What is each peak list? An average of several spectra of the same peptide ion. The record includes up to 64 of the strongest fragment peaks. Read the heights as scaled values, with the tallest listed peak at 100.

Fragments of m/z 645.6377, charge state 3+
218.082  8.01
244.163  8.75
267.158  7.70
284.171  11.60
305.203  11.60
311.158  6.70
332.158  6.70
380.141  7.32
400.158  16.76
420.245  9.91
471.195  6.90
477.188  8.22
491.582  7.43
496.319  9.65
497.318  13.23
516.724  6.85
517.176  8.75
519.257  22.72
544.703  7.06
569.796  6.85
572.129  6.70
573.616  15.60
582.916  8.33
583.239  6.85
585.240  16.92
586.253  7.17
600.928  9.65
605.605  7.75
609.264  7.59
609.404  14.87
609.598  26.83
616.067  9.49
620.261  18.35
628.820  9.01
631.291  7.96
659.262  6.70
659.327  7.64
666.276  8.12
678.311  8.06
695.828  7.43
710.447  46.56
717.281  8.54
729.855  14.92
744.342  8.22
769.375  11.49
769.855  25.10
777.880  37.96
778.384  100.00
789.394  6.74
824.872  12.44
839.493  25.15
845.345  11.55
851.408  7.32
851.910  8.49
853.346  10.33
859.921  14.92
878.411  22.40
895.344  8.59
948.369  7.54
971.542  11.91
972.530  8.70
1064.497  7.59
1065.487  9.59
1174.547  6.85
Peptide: TDYPAAC(cam)N(deam)AMETLLVHK (0.99)
Modifications: carbamidomethylation on C7 and deamidation on N8; Chemical formula: C83H131N21O28S2; Calculated mass: 1933.8914 Da; Cleavages seen: 8 of 16; Stretches of unproven order: T1-D2, A5-M10, L14-V15, H16-K17
Marked peaks:
778.38 y14++
710.45 y6
839.49 y7
769.86 y14-NH3++
519.26 y14+++
400.16 int(PAAC(cam))
573.62 y15+++
729.86 y13++
859.92 y15++
609.40 y5
284.17 y2
305.20 y5++
769.38 y14-H2O++
420.25 y7++
496.32 y4
851.91 y15-NH3++ 13C
477.19 b4
380.14 b3
851.41 y15-NH3++
569.80 y10-H2O++
332.16 int(YPA)

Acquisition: The sample under study is from Zea mays. Method used for fragmentation: CID.